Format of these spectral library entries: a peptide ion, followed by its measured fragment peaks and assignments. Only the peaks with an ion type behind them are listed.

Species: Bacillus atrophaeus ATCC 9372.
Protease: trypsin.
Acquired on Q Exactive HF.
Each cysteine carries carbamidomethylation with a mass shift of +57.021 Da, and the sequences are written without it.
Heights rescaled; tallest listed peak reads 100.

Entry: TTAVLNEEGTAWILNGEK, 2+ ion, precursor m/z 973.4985
147.11/17 y1+
185.09/47 b2-H2O+
199.18/22 internal IL-CO
203.10/12 b2+
227.17/12 internal IL
228.13/13 internal LN
256.13/100 b3-H2O+
259.09/17 internal EE
274.14/77 b3+
333.17/18 y3+
345.21/32 a4+
355.20/13 b4-H2O+
373.21/47 b4+
447.22/44 y4+
486.29/12 b5+
560.30/68 y5+
673.39/43 y6+
859.47/58 y7+
930.50/33 y8+
1031.55/17 y9+
1088.57/82 y10+
1200.59/15 y11-NH3+
1217.62/74 y11+
1346.65/50 y12+
1443.67/33 y13-NH3+
1460.71/75 y13+
1556.76/12 y14-NH3+
1573.79/79 y14+
Estimated confidence: 0.99

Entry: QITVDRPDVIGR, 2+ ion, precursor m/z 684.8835
175.12/12 y1+
214.15/15 a2+
215.11/2 y2-NH3+
232.14/5 y2+
242.15/5 b2+
316.15/2 internal TVD
325.19/2 b3-H2O+
326.17/4 b3-NH3+
328.20/2 y3-NH3+
343.20/2 b3+
345.22/3 y3+
369.18/2 internal DRP
406.74/52 y7++
444.29/40 y4+
539.28/4 b5-H2O+
564.31/4 y10++
656.37/14 y6+
675.88/60 precursor-H2O++
676.37/100 precursor-NH3++
696.37/2 b6-NH3+
713.39/3 b6+
795.44/2 y7-NH3+
812.47/5 y7+
907.46/4 b8-H2O+
908.45/6 b8-NH3+
910.47/8 y8-NH3+
925.47/27 b8+
1009.54/5 y9-NH3+
1110.59/10 y10-NH3+
1137.62/2 b10+
1194.64/5 b11+
Estimated confidence: 0.99

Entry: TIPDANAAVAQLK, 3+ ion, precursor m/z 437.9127
101.07/12 immonium Q
129.10/30 y1-H2O+
130.09/9 y1-NH3+
147.11/11 y1+
187.14/100 a2+
197.13/6 b2-H2O+
215.14/12 b2+
260.20/6 y2+
284.12/9 internal PDA
459.29/20 y4+
469.21/8 internal PDANA
540.24/7 internal PDANAA
558.36/20 y5+
629.40/12 y6+
885.51/8 y9+
Estimated confidence: 0.99